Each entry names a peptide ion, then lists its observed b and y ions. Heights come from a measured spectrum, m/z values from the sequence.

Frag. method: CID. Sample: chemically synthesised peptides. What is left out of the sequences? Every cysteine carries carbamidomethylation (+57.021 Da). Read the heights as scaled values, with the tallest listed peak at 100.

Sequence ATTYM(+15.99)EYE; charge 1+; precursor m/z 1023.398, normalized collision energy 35
- mz=440.17 int=11 "y3"
- mz=584.24 int=14 "b5"
- mz=587.20 int=21 "y4"
- mz=713.28 int=38 "b6"
- mz=750.27 int=15 "y5"
- mz=851.31 int=25 "y6"
- mz=876.34 int=100 "b7"
- mz=952.36 int=1 "y7"

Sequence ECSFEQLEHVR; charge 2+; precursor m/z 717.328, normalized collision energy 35
- mz=274.19 int=20 "y2"
- mz=411.25 int=80 "y3"
- mz=529.27 int=10 "y8(2+)"
- mz=540.29 int=90 "y4"
- mz=572.79 int=40 "y9(2+)"
- mz=653.22 int=30 "b5"
- mz=653.37 int=100 "y5"
- mz=781.43 int=90 "y6"
- mz=894.37 int=10 "b7"
- mz=910.47 int=80 "y7"
- mz=1023.41 int=10 "b8"
- mz=1057.54 int=30 "y8"
- mz=1144.57 int=60 "y9"
- mz=1160.47 int=20 "b9"
- mz=1259.54 int=30 "b10"

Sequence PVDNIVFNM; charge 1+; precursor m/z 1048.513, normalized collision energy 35
- mz=312.16 int=11 "b3"
- mz=411.17 int=4 "y3"
- mz=426.20 int=27 "b4"
- mz=510.24 int=4 "y4"
- mz=539.28 int=96 "b5"
- mz=623.32 int=2 "y5"
- mz=638.35 int=100 "b6"
- mz=737.37 int=6 "y6"
- mz=785.42 int=80 "b7"
- mz=852.39 int=4 "y7"
- mz=899.46 int=81 "b8"
- mz=951.46 int=1 "y8"

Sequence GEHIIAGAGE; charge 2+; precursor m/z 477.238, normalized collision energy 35
- mz=148.06 int=17 "y1"
- mz=187.07 int=11 "b2"
- mz=205.08 int=57 "y2"
- mz=276.12 int=5 "y3"
- mz=311.17 int=1 "b6(2+)"
- mz=324.13 int=1 "b3"
- mz=333.14 int=22 "y4"
- mz=339.68 int=3 "b7(2+)"
- mz=375.20 int=4 "b8(2+)"
- mz=384.21 int=5 "y8(2+)"
- mz=404.18 int=58 "y5"
- mz=437.21 int=23 "b4"
- mz=517.26 int=12 "y6"
- mz=550.30 int=46 "b5"
- mz=621.34 int=35 "b6"
- mz=630.35 int=5 "y7"
- mz=678.36 int=12 "b7"
- mz=749.39 int=100 "b8"
- mz=767.40 int=2 "y8"
- mz=806.42 int=43 "b9"